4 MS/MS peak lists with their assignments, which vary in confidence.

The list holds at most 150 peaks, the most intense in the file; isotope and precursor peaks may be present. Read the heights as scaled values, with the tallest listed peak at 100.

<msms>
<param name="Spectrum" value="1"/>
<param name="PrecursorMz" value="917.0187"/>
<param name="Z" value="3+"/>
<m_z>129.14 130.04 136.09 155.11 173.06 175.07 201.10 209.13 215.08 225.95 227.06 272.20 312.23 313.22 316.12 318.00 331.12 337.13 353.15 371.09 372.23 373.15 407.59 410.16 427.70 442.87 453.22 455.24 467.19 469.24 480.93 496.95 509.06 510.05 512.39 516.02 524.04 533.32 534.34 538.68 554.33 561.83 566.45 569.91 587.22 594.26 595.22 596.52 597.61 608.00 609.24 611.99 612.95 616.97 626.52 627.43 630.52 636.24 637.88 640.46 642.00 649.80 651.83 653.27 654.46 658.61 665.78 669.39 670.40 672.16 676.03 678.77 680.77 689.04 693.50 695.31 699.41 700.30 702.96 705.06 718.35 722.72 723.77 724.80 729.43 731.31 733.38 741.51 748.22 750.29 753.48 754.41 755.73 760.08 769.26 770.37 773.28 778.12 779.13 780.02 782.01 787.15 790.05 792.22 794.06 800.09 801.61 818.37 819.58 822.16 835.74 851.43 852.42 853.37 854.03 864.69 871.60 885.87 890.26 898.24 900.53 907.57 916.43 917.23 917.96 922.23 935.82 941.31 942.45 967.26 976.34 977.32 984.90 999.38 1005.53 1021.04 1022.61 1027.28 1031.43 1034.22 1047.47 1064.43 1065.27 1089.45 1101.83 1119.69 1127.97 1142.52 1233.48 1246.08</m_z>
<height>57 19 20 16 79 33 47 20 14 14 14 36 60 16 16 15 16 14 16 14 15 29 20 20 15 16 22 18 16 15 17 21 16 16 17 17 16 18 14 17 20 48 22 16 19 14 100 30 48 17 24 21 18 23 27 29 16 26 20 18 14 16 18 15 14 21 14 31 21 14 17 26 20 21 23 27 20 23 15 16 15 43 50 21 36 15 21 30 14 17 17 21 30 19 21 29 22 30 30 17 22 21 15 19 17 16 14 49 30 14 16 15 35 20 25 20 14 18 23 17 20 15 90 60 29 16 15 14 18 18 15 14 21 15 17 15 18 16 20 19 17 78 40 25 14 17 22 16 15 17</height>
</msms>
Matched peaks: 595.22 y5, 173.06 a2, 1064.43 y9, 312.23 y2, 201.10 b2, 1065.27 y9 M+1, 729.43 y13-H3PO4++ or b12++, 272.20 b3, 852.42 y7, 175.07 y1, 373.15 b4, 853.37 y7 M+1, 900.53 y15++ or b16-H3PO4++
Hits:
  AEATNS(ph)S(ph)EEDS(ph)PVKPDKEPGEHR - 0.65
  AEAT(ph)NS(ph)SEEDS(ph)PVKPDKEPGEHR - 0.20
  AEAT(ph)NSS(ph)EEDS(ph)PVKPDKEPGEHR - 0.10
The site of the modification is ambiguous.
Organism: Mus musculus

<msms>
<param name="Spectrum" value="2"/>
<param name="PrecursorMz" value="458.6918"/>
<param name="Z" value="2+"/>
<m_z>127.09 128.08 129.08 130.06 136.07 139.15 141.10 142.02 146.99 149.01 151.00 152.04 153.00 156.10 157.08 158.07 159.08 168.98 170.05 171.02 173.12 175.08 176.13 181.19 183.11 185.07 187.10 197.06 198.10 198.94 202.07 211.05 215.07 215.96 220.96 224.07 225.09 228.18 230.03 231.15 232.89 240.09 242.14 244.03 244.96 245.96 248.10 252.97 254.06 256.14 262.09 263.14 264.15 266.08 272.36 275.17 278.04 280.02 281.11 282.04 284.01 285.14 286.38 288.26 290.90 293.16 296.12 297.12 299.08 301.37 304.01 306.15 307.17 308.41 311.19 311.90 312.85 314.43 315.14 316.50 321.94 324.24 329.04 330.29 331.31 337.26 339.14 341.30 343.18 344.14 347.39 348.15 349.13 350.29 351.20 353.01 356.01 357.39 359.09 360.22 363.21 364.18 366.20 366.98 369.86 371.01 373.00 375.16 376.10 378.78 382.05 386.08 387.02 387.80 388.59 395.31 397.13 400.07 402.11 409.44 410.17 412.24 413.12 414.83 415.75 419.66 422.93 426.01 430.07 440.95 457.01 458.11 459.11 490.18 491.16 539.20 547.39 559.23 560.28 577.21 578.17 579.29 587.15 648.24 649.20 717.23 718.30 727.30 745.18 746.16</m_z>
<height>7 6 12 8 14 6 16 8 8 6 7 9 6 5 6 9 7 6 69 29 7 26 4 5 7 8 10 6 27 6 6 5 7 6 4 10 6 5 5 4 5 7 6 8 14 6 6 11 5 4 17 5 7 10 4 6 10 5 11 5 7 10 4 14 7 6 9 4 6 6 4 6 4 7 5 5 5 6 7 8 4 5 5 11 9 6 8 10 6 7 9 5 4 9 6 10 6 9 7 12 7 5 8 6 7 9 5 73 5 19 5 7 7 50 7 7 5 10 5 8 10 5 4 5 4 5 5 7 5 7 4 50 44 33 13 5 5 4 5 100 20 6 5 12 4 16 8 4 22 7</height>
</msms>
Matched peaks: 577.21 y5, 375.16 y3, 490.18 y4, 175.08 y1, 578.17 y5 M+1, 262.09 y2, 717.23 y7-H3PO4, 491.16 y4 M+1, 648.24 y6, 158.07 y1-NH3, 718.30 y7-H3PO4 M+1, 242.14 b3-H3PO4, 376.10 y3 M+1, 329.04 b4-H3PO4, 559.23 y5-H2O, 649.20 y6 M+1
Hits:
  TS(ph)ASDLSR - 0.80
  T(ph)SASDLSR - 0.15
The site of the modification is ambiguous.
Organism: Mus musculus

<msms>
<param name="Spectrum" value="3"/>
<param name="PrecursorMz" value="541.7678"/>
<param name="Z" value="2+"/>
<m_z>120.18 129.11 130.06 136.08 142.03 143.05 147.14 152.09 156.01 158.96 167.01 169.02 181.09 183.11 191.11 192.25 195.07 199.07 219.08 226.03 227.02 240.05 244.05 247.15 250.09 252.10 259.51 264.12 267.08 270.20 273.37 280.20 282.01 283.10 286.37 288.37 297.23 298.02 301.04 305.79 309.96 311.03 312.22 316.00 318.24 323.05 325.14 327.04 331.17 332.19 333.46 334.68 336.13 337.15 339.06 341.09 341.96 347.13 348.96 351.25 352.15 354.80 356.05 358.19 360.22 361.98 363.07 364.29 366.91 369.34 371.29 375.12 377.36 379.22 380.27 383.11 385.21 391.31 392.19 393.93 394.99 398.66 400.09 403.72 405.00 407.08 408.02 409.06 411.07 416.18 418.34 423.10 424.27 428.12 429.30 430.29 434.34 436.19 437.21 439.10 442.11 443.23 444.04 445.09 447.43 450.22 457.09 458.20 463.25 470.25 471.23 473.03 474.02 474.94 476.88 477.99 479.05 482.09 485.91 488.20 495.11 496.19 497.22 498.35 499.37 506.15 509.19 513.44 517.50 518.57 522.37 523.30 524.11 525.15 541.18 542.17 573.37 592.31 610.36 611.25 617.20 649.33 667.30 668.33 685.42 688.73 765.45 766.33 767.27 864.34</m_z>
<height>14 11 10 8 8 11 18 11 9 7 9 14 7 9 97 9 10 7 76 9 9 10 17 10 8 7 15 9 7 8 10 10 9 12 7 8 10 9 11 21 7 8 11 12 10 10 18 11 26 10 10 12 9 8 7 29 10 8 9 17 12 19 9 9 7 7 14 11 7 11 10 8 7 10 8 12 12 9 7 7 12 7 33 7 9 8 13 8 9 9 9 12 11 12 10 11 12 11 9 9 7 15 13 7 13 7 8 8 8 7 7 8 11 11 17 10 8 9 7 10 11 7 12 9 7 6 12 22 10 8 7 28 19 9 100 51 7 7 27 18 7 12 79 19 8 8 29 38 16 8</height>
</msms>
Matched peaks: 191.11 a2, 667.30 y7-H3PO4, 219.08 b2, 766.33 y8-H3PO4, 400.09 y4-H3PO4, 610.36 y6-H3PO4, 331.17 y3, 668.33 y7-H3PO4 M+1, 611.25 y5, 147.14 y1, 767.27 y8-H3PO4 M+1, 129.11 y1-H2O, 318.24 b3, 347.13 a4, 375.12 b4, 864.34 y8
Hits:
  AFVGPLS(ph)PSK - 0.85
  AFVGPLSPS(ph)K - 0.10
The site of the modification is ambiguous.
Chemical formula: C47H76N11O16P | Calculated monoisotopic mass: 1081.5209 Da | Precursor mass error: +0.1 ppm | Organism: Mus musculus

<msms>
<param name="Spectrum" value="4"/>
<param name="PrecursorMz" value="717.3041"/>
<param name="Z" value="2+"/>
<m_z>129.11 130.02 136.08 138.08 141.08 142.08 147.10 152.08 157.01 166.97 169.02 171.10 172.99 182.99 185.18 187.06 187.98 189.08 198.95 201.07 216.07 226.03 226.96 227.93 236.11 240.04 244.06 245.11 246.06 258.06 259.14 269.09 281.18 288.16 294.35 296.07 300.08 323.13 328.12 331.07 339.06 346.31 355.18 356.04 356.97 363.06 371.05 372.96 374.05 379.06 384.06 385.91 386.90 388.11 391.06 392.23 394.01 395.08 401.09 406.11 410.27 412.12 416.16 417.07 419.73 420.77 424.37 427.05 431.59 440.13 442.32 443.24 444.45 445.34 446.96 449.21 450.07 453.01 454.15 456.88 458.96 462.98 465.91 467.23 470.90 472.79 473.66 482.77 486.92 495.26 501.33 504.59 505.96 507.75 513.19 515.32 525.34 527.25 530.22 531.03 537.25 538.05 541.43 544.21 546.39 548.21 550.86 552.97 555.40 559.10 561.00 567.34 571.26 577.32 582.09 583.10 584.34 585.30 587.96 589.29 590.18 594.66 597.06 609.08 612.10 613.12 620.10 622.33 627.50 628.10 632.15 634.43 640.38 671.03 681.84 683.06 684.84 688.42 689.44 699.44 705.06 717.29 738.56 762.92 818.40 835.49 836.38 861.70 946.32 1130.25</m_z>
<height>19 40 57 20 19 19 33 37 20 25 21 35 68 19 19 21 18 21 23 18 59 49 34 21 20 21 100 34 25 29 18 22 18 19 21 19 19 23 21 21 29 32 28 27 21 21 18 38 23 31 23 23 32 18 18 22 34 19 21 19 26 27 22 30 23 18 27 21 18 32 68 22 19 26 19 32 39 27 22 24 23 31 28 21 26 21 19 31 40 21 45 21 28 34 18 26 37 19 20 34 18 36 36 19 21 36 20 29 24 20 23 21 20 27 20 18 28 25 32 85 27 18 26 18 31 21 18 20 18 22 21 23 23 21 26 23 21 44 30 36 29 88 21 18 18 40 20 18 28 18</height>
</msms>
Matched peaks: 244.06 y2 or b2, 589.29 y5-H3PO4, 216.07 a2, 226.03 b2-H2O or y2-H2O, 501.33 b4, 688.42 y6-H3PO4, 835.49 y7-H3PO4, 372.96 b3 or y3, 147.10 y1, 590.18 y5-H3PO4 M+1, 836.38 y7-H3PO4 M+1
Hits:
  NEEQFVFS(ph)EPK - 0.85
  NEEQFVFS(ph)PEK - 0.15
The order of two neighbouring residues is in doubt.
Chemical formula: C61H89N14O24P | Calculated monoisotopic mass: 1432.5912 Da | Precursor mass error: +1.7 ppm | Organism: Mus musculus

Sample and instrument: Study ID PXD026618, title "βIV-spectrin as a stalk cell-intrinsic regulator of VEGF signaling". Source organism: Mus musculus. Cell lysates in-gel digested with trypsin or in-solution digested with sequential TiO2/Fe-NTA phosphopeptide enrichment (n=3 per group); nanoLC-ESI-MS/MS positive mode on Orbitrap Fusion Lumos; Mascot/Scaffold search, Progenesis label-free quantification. Acquired on Orbitrap Fusion Lumos. Fragment masses are of low resolution, good to about 0.5 m/z.